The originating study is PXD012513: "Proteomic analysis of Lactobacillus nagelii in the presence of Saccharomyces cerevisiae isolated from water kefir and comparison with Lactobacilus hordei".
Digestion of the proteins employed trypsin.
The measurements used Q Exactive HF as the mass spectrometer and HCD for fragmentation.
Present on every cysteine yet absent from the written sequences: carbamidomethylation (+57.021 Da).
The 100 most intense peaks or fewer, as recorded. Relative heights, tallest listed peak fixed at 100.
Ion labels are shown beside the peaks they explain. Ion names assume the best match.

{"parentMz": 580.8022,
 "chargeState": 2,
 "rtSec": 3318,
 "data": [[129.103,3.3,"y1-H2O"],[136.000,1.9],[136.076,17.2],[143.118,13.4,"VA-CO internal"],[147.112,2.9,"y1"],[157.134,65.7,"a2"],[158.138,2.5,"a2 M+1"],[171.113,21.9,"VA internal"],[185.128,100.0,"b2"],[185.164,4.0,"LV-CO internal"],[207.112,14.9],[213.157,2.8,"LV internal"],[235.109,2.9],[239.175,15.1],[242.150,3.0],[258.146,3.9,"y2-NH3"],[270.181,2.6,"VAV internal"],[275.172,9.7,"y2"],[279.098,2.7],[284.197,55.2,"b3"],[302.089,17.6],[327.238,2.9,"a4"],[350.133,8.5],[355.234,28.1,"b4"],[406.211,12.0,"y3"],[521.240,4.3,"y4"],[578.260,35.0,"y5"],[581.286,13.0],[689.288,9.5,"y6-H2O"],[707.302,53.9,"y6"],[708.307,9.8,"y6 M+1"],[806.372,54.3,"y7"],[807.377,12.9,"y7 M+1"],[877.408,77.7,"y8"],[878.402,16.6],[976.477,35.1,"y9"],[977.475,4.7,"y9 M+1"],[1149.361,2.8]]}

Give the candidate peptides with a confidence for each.
ALVAVEGDMQK, 0.99

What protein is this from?
Elongation factor Ts (tsf, A0A3Q8CM13, Liquorilactobacillus hordei), residues 26 to 36.

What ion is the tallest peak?
The ion b2 gives the peak at m/z 185.128; it corresponds to the first 2 residues (AL), charge 1+.

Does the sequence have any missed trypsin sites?
No, none.

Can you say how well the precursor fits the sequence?
The error is -0.7 ppm relative to the theoretical m/z of 580.8026.